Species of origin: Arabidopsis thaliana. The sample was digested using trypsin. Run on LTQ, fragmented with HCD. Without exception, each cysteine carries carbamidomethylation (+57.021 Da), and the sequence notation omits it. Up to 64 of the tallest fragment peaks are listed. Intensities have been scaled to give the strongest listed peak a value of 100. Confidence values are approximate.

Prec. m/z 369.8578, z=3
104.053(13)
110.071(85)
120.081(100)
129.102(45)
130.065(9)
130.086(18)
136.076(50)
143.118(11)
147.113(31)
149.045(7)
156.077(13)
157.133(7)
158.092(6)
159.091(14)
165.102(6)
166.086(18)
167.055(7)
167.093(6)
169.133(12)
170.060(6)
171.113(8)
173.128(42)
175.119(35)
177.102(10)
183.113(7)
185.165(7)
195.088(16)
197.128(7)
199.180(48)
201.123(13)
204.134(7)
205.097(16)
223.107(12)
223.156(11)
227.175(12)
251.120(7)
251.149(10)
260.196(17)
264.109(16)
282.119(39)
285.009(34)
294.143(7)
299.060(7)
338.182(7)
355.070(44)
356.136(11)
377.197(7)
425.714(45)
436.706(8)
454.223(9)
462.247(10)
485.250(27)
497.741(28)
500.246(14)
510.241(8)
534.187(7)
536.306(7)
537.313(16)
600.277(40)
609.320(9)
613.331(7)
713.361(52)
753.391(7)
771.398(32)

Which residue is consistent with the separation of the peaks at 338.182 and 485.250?
The gap amounts to 147.068; the matching residue is phenylalanine (F) at residue mass 147.068.

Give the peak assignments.
175.119  y1 +R
338.182  y2 +Y
485.250  y3 +F
600.277  y4 +D
713.361  y5 +L
425.714  y6²⁺ +H
454.223  y7²⁺ +G
497.741  y8²⁺ +S
201.123  b2 +IS
158.092  y1-NH3
183.113  b2-H2O
377.197  b4-H2O
173.128  a2
167.093  internal GH-CO
195.088  internal GH
223.156  internal HL-CO
251.149  internal HL
264.109  internal SGH-H2O
282.119  internal SGH
110.071  immonium H
120.081  immonium F
136.076  immonium Y

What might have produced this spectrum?
* ISGHLDFYR	99%

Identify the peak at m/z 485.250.
The ion at m/z 485.250 is y3, corresponding to the last 3 residues (FYR), charge 1+.

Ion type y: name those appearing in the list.
y1, y2, y3, y4, y5, y6, y7 and y8.